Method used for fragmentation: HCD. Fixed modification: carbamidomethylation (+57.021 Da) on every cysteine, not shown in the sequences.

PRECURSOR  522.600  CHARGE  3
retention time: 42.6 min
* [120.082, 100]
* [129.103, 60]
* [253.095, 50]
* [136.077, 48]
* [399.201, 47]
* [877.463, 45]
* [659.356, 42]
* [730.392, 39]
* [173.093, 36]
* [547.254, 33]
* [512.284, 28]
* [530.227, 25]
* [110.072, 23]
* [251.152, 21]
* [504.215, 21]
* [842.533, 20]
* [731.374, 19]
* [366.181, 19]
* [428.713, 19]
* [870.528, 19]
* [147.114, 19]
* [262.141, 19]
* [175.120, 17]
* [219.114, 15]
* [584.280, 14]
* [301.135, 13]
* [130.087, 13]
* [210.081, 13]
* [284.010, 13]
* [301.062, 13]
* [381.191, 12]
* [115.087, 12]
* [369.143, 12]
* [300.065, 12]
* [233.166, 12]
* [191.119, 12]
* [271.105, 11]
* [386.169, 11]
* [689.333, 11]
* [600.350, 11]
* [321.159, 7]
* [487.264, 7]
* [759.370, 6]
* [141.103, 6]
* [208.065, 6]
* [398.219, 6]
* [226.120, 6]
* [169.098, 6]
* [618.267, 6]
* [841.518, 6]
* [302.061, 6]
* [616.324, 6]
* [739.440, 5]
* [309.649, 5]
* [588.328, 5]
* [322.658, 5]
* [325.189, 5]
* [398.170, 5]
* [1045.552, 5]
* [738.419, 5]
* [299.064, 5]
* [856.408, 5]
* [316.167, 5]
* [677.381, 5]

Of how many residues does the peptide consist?
It has 13 residues.

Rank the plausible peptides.
YKDNPAFAFLHDK
Reliability: 99%
Other possibilities: nothing close

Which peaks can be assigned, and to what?
H immonium 110.072
F immonium 120.082
y1-18 129.103
y1-17 130.087
Y immonium 136.077
internal-PA-28 141.103
y1 147.114
internal-PA 169.098
internal-AF-28 191.119
internal-AF 219.114
internal-LH 251.152
internal-HD 253.095
y2 262.141
b5-17^2+ 301.135
b5^2+ 309.649
internal-PAF 316.167
internal-FAF 366.181
y3-18 381.191
internal-DNPA 398.170
internal-FLH 398.219
y3 399.201
b4-17 504.215
y4 512.284
y5 659.356
b6 689.333
y6 730.392
y7 877.463
y9 1045.552

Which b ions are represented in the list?
b5 and b6.